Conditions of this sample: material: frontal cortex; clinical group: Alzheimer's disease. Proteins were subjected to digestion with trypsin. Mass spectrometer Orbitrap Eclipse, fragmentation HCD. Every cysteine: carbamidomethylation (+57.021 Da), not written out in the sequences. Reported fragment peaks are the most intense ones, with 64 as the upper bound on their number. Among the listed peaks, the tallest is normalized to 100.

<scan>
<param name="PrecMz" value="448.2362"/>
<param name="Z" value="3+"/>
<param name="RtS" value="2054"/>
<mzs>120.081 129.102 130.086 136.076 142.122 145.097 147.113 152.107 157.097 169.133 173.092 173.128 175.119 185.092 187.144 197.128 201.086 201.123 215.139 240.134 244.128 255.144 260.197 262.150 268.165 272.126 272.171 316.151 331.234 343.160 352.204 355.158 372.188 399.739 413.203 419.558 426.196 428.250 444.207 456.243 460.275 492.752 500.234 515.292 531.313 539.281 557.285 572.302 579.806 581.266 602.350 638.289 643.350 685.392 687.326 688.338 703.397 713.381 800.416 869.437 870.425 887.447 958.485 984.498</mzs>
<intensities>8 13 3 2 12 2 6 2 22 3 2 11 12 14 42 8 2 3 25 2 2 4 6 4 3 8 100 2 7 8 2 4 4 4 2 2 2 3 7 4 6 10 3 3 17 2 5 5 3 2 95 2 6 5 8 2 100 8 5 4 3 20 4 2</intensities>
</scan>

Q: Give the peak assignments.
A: 175.119 -> y1+; 272.171 -> y2+; 515.292 -> y4+; 643.350 -> y5+; 958.485 -> y8+; 579.806 -> y10++; 185.092 -> b2+; 272.126 -> b3+; 500.234 -> b5+; 255.144 -> y2-NH3+; 157.097 -> a2+; 244.128 -> a3+; 316.151 -> internal-SID; 372.188 -> internal-QKD; 413.203 -> internal-PSID; 444.207 -> internal-DSIQ

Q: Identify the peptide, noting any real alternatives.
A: SPSIDSIQKDPR 0.99